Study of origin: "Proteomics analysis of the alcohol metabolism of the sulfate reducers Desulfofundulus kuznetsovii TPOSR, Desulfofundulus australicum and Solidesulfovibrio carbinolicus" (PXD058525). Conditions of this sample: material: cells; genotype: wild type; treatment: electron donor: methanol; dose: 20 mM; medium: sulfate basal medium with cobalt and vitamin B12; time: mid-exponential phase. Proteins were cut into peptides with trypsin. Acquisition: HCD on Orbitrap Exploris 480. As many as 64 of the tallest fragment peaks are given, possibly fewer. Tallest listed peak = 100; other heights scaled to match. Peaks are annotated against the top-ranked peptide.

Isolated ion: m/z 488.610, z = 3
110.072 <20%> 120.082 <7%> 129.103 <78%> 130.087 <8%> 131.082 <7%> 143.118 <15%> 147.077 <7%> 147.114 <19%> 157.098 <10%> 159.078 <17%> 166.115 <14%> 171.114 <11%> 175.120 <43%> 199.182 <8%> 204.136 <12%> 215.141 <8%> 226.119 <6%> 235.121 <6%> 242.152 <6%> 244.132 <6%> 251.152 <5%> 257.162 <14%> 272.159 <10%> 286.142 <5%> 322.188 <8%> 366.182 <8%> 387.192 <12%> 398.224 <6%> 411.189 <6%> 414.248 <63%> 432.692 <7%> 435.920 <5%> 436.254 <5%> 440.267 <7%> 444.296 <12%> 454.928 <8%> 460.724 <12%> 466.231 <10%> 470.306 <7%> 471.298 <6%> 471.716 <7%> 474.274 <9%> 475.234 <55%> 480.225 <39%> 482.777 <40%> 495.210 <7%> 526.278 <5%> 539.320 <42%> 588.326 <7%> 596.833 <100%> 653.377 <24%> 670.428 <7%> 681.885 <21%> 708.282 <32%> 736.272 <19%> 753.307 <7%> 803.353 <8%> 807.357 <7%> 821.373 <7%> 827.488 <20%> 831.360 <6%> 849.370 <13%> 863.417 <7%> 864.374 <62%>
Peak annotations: immonium H at 110.072 | a2 at 131.082 | int GI-CO at 143.118 | b2 at 159.078 | y2 2+ at 166.115 | int GI at 171.114 | y1 at 175.120 | int TI at 215.141 | int PGA at 226.119 | int HP at 235.121 | int IH at 251.152 | b3 at 272.159 | int GID at 286.142 | b4 at 387.192 | y11 3+ at 398.224 | y8 2+ at 414.248 | y12 3+ at 435.920 | y12 3+ isotope at 436.254 | y13 3+ at 454.928 | y9 2+ at 482.777 | y10 2+ at 539.320 | y11-NH3 2+ at 588.326 | y11 2+ at 596.833 | y12 2+ at 653.377 | y13 2+ at 681.885 | y8 at 827.488
Peptide: TGIDIHPGATIGRR
Certainty: 99%
Elemental formula: C62H106N22O19 | Calculated monoisotopic mass: 1462.8005 Da | From protein: Serine acetyltransferase (C3Y92_07755, A0A4P6HPN1) | Neutral mass: 1462.808 Da